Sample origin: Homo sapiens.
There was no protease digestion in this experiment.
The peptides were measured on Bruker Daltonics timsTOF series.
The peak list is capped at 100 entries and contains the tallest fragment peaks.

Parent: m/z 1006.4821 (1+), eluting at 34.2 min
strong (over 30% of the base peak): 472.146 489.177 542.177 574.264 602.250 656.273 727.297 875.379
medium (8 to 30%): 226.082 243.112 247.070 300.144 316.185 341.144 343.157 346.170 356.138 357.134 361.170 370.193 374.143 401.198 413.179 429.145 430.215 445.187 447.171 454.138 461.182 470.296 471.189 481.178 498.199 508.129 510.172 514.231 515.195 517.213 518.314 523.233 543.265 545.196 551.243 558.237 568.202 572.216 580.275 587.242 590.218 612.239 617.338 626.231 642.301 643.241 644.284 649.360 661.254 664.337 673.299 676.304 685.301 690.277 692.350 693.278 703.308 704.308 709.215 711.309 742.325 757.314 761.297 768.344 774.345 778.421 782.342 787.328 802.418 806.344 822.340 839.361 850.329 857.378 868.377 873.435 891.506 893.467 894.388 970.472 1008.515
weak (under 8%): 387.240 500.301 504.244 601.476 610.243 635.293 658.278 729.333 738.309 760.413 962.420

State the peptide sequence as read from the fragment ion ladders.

The neutral mass is 1005.475 Da for the 1+ precursor at m/z 1006.4821.

b series, reading in from the N-terminus, initial value a proton (1.007):
b2 243.112: +242.105 = a gap (could be N + Q, in either order)
b3 374.143: +131.031 = M
b4 489.177: +115.034 = D
b5 602.250: +113.073 = L/I
b6 673.299: +71.049 = A
b7 774.345: +101.046 = T
b8 875.379: +101.034 = T
Last b -> MH+ - H2O (whole peptide): 113.09 = L/I

What the steps support is [242.105 Da]MDLATTL; they leave the rest open. L = Leu or Ile.

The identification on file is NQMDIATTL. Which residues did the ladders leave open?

242.105 = NQ (calculated 242.102)
Whole peptide: calculated 1005.480 Da, measured 1005.475.

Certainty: very strong, 99%
Fragment matches:
243.112	b(2)
316.185	y(3)-H2O
374.143	b(3)
401.198	int. DIAT
461.182	a(4)
472.146	b(4)-NH3
489.177	b(4)
500.301	y(5)-H2O
518.314	y(5)
574.264	a(5)
602.250	b(5)
656.273	b(6)-NH3
673.299	b(6)
757.314	b(7)-NH3
774.345	b(7)
857.378	b(8)-H2O
875.379	b(8)